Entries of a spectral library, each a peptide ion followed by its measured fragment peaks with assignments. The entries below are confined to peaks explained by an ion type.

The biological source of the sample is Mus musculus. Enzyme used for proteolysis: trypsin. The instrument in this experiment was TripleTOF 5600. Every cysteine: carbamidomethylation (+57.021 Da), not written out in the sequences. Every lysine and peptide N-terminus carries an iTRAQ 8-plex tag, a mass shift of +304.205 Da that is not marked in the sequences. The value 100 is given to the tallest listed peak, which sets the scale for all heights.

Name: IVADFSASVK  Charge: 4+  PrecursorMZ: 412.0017
305.212/49 tag ion; 390.300/16 a1; 418.295/59 b1
451.315/100 y1; 489.362/4 a2; 517.359/19 b2
550.392/6 y2; 588.398/9 b3; 637.425/6 y3
703.430/31 b4; 795.486/4 y5; 919.518/9 b6-H2O
Estimated confidence: 0.90

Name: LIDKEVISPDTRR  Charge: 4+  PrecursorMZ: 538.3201
158.091/17 y1-NH3; 175.120/60 y1; 305.210/72 tag ion
366.188/12 y6^2+; 390.297/13 a1; 415.245/20 y3-NH3
418.292/100 b1; 432.269/46 y3; 531.382/14 b2
604.372/27 b5^2+; 627.319/19 y5-NH3; 644.356/12 y5
646.402/31 b3; 677.370/17 internal DKE; 714.358/16 y6-NH3
731.374/14 y6; 790.457/14 internal IDKE; 827.419/13 y7-NH3
1078.699/18 b4; 1306.796/15 b6; 2150.258/55 prec
Estimated confidence: 0.98